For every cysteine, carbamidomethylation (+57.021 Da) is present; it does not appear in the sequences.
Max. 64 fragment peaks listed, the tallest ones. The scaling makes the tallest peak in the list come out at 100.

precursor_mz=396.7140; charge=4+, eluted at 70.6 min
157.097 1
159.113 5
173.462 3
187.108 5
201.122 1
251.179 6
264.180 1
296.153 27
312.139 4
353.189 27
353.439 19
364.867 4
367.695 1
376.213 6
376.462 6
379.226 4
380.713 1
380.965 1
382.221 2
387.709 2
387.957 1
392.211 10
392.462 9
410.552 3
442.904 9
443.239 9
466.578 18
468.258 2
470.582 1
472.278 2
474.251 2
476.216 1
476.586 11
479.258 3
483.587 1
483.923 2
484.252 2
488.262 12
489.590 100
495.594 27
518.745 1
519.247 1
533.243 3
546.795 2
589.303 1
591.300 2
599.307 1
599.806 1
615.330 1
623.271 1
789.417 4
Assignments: 251.179: y4++, 546.795: y9++, 364.867: y9+++, 615.330: y10++, 410.552: y10+++, 442.904: y11+++, 476.586: y12+++, 495.594: y13+++, 157.097: b2+, 470.582: b13+++, 474.251: b5-H2O+, 533.243: b10-H2O++, 380.713: precursor-CH4SO++++, 392.211: precursor-H2O++++, 392.462: precursor-NH3++++, 380.965: precursor-CH4SO++++ isotope, 443.239: y11+++ isotope
Hits: {"VGTPHFM[Oxidation]APEVVKR": "98%"}
Chemical formula: C71H114N20O19S | Theoretical neutral mass: 1582.8290 Da | Precursor mass error: -1.3 ppm | Explained intensity: 27% | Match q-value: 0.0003 | Organism: Mus musculus | Observed mass: 1582.827 Da | Residues whose order the peaks leave open: F6-E10, V11-K13

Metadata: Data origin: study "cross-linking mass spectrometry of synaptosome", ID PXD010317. Organism(s): Mus musculus. Protease used: trypsin. Acquisition details: instrument LTQ Orbitrap Elite, fragmentation CID.